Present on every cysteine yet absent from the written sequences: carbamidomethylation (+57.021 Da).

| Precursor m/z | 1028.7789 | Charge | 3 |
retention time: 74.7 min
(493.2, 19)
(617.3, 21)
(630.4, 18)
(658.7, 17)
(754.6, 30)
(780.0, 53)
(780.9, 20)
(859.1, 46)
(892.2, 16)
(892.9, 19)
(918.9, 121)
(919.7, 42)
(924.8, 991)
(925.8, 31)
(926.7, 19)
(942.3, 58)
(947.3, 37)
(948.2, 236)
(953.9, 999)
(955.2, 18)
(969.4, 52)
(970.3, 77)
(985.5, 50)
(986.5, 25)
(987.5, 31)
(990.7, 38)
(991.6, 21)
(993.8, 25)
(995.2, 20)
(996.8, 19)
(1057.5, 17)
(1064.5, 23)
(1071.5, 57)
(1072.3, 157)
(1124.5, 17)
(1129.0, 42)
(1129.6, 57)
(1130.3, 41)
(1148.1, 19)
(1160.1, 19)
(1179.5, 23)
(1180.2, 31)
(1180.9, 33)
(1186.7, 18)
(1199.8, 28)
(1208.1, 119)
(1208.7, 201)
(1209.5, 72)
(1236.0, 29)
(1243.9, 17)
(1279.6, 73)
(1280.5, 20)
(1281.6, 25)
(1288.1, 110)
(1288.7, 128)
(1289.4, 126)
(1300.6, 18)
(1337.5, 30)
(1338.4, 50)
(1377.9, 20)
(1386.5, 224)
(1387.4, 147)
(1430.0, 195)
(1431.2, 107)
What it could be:
- ILSPVCGTDGFTYDNECGICAHNAEQR (99%)
Modifications: only the fixed ones; Chemical formula: C127H194N38O46S3; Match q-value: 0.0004; Protein match: Ovoinhibitor (SPINK5, P10184); Protein positions: 224-250; Measured neutral mass: 3083.315 Da
Marked peaks:
953.9,y25 3+
924.8,y24 3+
1386.5,y24 2+
1430.0,y25 2+
918.9,y15 2+
1208.1,y21 2+
1288.1,y22 2+
1071.5,y18 2+
780.0,y13 2+
969.4,y16 2+
1129.0,y19 2+
1337.5,y23 2+
1179.5,y20 2+
617.3,y5

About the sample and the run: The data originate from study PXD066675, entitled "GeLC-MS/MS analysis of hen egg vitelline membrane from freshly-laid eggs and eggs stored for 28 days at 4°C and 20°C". The sample under study is from Gallus gallus. The sample: strain: Lohmann Tradition laying hens; material: egg vitelline membrane; time: 0 days (freshly laid); treatment: none (freshly laid). The enzyme used for digestion was trypsin. Mass spectrometer: LTQ Orbitrap Velos. Low-resolution MS/MS; allow 0.5 m/z on fragment masses.